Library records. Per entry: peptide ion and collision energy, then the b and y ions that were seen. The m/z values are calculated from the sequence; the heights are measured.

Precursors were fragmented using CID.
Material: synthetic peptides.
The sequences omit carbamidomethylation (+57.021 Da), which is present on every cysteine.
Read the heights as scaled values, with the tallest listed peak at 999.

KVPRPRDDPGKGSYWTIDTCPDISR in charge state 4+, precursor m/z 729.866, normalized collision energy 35
228.171 8 b2
241.166 10 b4++
262.151 31 y2
283.840 11 b7+++
294.161 28 y5++
322.182 5 b8+++
325.223 17 b3
373.540 17 b10+++
374.176 54 y6++
375.235 114 y3
416.239 32 b11+++
424.700 120 y7++
425.256 120 b7++
435.246 17 b12+++
464.257 21 b13+++
481.325 11 b4
482.214 62 y8++
482.770 999 b8++
490.262 46 y4
531.296 23 b9++
538.756 70 y9++
578.377 23 b5
580.637 105 b15+++
587.315 701 y5
589.280 71 y10++
600.286 168 y15+++
614.320 324 b16+++
619.293 54 y16+++
652.015 414 b17+++
652.365 414 b12++
682.319 64 y11++
690.357 636 b18+++
695.881 121 b13++
724.039 49 b19+++
734.478 29 b6
747.345 262 y6
777.383 570 b20+++
777.413 570 b14++
780.362 10 y20+++
807.367 86 y13++
848.076 405 b22+++
848.393 405 y7
849.505 207 b7
864.747 112 y22+++
870.452 185 b15++
885.771 45 b23+++
897.098 58 y23+++
899.925 51 y15++
914.782 53 b24+++
920.976 94 b16++
928.436 90 y16++
963.420 504 y8
964.532 284 b8
976.962 499 y17++
977.518 499 b17++
1034.476 23 y18++
1035.032 122 b18++
1061.585 13 b9
1076.504 201 y9
1085.556 33 b19++
1118.607 7 b10
1165.571 16 b20++
1177.552 53 y10
1214.097 8 b21++
1218.566 8 y21++
1246.702 3 b11
1271.611 5 b22++
1303.723 6 b12
1363.631 6 y11
1670.748 5 y14

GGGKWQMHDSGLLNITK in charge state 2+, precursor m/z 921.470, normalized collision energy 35
300.167 84 b4
361.245 124 y3
423.258 25 y8++
441.706 26 b8++
475.287 232 y4
486.246 313 b5
499.219 22 b9++
549.301 17 y10++
571.246 76 b11++
588.372 310 y5
614.305 410 b6
614.821 445 y11++
627.788 71 b12++
684.330 168 b13++
701.456 113 y6
741.351 547 b14++
745.345 369 b7
758.477 229 y7
771.890 342 y13++
797.893 815 b15++
835.938 237 y14++
845.509 999 y8
848.417 809 b16++
864.448 332 y15++
882.404 613 b8
892.959 184 y16++
960.536 603 y9
997.431 825 b9
1084.463 234 b10
1097.595 941 y10
1141.484 60 b11
1228.635 756 y11
1254.568 326 b12
1356.694 327 y12
1367.652 474 b13
1481.695 188 b14
1542.773 319 y13
1594.779 303 b15
1695.827 27 b16

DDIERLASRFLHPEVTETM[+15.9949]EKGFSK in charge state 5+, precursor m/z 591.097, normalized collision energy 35
189.448 1 y5+++
191.110 1 y3++
231.061 6 b2
232.462 1 y6+++
234.145 7 y2
281.474 1 y7+++
283.668 4 y5++
315.148 3 b5++
315.157 3 y8+++
344.145 4 b3
348.190 4 y6++
358.171 3 y9+++
381.213 7 y3
407.209 4 b7++
421.707 6 y7++
424.876 4 y11+++
438.235 32 y4
439.570 10 b11+++
450.725 6 b8++
472.231 88 y8++
473.188 31 b4
485.256 22 b12+++
500.241 10 y13+++
517.607 11 b13+++
528.775 19 b9++
536.753 22 y9++
566.330 29 y5
583.622 1 y15+++
602.309 13 b10++
627.327 25 b16+++
629.289 11 b5
632.645 18 y16+++
636.811 91 y11++
658.852 68 b11++
695.372 47 y6
701.332 95 y12++
713.690 100 y18+++
727.381 999 b12++
737.369 10 y19+++
742.373 9 b6
749.858 34 y13++
775.063 13 y20+++
775.907 5 b13++
796.050 14 b20+++
813.410 11 b7
818.388 5 y14++
827.097 3 y21+++
838.748 9 b21+++
840.429 18 b14++
842.408 8 y7
857.755 7 b22+++
889.963 11 b15++
900.442 3 b8
906.778 5 b23+++
935.789 2 b24+++
940.487 6 b16++
943.455 7 y8
946.148 4 y24+++
948.464 1 y16++
1005.008 11 b17++
1026.515 1 y17++
1055.532 4 b18++
1056.543 2 b9
1072.498 4 y9
1129.050 1 b19++
1173.546 2 y10
1193.571 1 b20++
1203.612 1 b10
1257.618 1 b21++
1272.614 1 y11
1316.696 1 b11
1359.663 1 b23++
1401.657 1 y12
1418.719 1 y24++

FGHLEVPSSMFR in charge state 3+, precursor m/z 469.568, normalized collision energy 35
175.119 2 y1
227.118 4 y3++
228.124 1 b4++
270.634 26 y4++
292.645 9 b5++
314.150 1 y5++
322.187 47 y2
342.156 218 b3
342.179 218 b6++
362.676 999 y6++
390.706 198 b7++
412.210 49 y7++
434.222 114 b8++
453.228 61 y3
455.240 17 b4
477.738 19 b9++
533.273 3 y9++
540.260 82 y4
543.258 15 b10++
584.283 103 b5
616.792 6 b11++
627.292 119 y5
630.314 1 y11++
683.351 707 b6
724.345 126 y6
780.404 1 b7
823.413 1 y7
867.436 12 b8
954.468 3 b9
1085.508 1 b10

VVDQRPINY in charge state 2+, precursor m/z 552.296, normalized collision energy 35
182.081 45 y1
199.144 222 b2
296.124 151 y2
299.669 1 b5++
314.171 78 b3
331.685 2 y5++
348.195 3 b6++
395.714 9 y6++
409.208 4 y3
442.230 34 b4
453.227 171 y7++
461.759 741 b8++
502.762 77 y8++
506.261 312 y4
598.331 337 b5
662.362 136 y5
695.383 10 b6
790.421 182 y6
808.468 334 b7
905.448 999 y7
922.510 105 b8
1004.516 23 y8

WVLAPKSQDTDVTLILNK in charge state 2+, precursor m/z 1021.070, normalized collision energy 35
286.155 9 b2
374.240 144 y3
399.239 101 b3
470.276 134 b4
487.324 111 y4
513.274 13 b9++
563.798 13 b10++
566.316 20 y10++
567.329 22 b5
600.408 79 y5
621.312 52 b11++
630.346 32 y11++
670.846 69 b12++
695.424 83 b6
701.456 149 y6
721.370 132 b13++
777.912 192 b14++
782.456 66 b7
786.436 994 y14++
800.524 238 y7
821.954 406 y15++
834.454 70 b15++
878.496 620 y16++
890.996 89 b16++
910.515 90 b8
915.551 125 y8
948.017 259 b17++
1025.542 41 b9
1126.589 46 b10
1131.626 113 y10
1241.616 216 b11
1259.684 113 y11
1340.684 132 b12
1346.716 321 y12
1441.732 104 b13
1474.811 79 y13
1554.816 212 b14
1571.864 999 y14
1642.901 97 y15
1667.900 313 b15
1755.985 55 y16
1780.984 189 b16
1895.027 23 b17

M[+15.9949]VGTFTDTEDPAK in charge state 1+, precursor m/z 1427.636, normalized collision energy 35
430.230 38 y4
552.249 25 b5
653.296 36 b6
660.320 338 y6
768.323 62 b7
775.347 75 y7
869.371 23 b8
876.395 79 y8
998.414 39 b9
1023.463 89 y9
1113.440 999 b10
1124.511 15 y10
1181.532 335 y11
1281.530 241 b12

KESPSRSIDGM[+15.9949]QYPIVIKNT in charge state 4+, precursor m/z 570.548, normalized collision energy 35
173.092 1 b3++
181.605 1 y3++
229.126 1 b6+++
234.108 9 y2
238.147 3 y4++
258.136 2 b7+++
258.145 2 b2
265.134 1 b5++
287.682 23 y5++
295.831 1 b8+++
334.173 1 b9+++
343.185 2 b6++
344.224 8 y6++
345.177 12 b3
353.181 1 b10+++
362.203 72 y3
392.750 314 y7++
402.192 35 b11+++
442.230 7 b4
443.243 8 b8++
444.879 212 b12+++
474.282 25 y8++
475.287 109 y4
529.262 18 b5
529.267 18 b10++
531.584 255 b14+++
538.311 18 y9++
574.356 14 y5
584.310 3 y15+++
602.785 260 b11++
611.829 16 y10++
613.321 4 y16+++
639.996 67 b17+++
640.339 67 y11++
645.672 2 y17+++
666.814 999 b12++
674.682 4 y18+++
682.694 51 b18+++
685.363 6 b6
687.440 58 y6
697.853 3 y12++
717.697 20 y19+++
720.709 68 b19+++
748.346 924 b13++
754.395 6 y13++
772.395 5 b7
784.493 687 y7
796.872 29 b14++
853.414 165 b15++
875.961 1 y15++
885.479 1 b8
902.949 66 b16++
919.477 1 y16++
947.556 5 y8
959.491 40 b17++
968.004 1 y17++
1000.506 2 b9
1011.520 2 y18++
1023.538 4 b18++
1075.615 2 y9
1204.563 1 b11
1222.650 1 y10
1332.621 1 b12

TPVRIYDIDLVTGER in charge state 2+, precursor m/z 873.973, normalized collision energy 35
298.176 5 b3
304.162 3 y2
361.183 14 y3
395.209 1 y7++
423.229 1 b7++
454.277 35 b4
462.231 37 y4
479.771 1 b8++
509.264 3 y9++
537.285 13 b9++
561.299 27 y5
567.361 10 b5
590.796 1 y10++
593.827 4 b10++
643.361 4 b11++
647.338 6 y11++
674.383 996 y6
693.885 10 b12++
722.396 2 b13++
725.388 41 y12++
730.425 38 b6
774.923 48 y13++
786.917 6 b14++
789.410 71 y7
823.449 26 y14++
845.452 759 b7
902.494 999 y8
958.536 38 b8
1017.521 89 y9
1073.563 601 b9
1180.584 130 y10
1186.647 55 b10
1285.715 70 b11
1293.668 130 y11
1386.763 17 b12
1443.784 10 b13
1449.770 2 y12
1572.827 68 b14

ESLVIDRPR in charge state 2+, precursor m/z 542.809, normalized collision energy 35
175.119 49 y1
217.082 19 b2
272.154 172 y4++
272.172 172 y2
328.696 65 y5++
330.166 105 b3
378.230 53 y6++
407.227 349 b7++
428.273 999 y3
429.234 325 b4
434.772 73 y7++
455.753 23 b8++
478.288 393 y8++
656.384 127 y5
657.345 162 b6
755.452 87 y6
813.446 144 b7
868.536 31 y7
910.499 39 b8
955.568 49 y8

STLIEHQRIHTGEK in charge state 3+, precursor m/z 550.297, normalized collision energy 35
167.092 1 y3++
189.087 36 b2
217.616 1 y4++
276.155 3 y2
286.145 4 y5++
302.171 27 b3
333.177 12 y3
341.182 2 b6++
342.687 1 y6++
405.211 3 b7++
415.255 15 b4
420.738 21 y7++
434.225 31 y4
483.262 26 b8++
484.767 94 y8++
539.804 15 b9++
544.298 62 b5
553.297 13 y9++
571.283 19 y5
617.818 244 y10++
658.857 16 b11++
674.360 474 y11++
681.357 25 b6
684.367 15 y6
687.368 13 b12++
730.902 999 y12++
751.889 207 b13++
781.426 20 y13++
809.415 6 b7
840.469 12 y7
965.516 1 b8
968.527 4 y8
1078.600 3 b9
1215.659 1 b10
1234.629 1 y10
1316.707 1 b11
1347.713 1 y11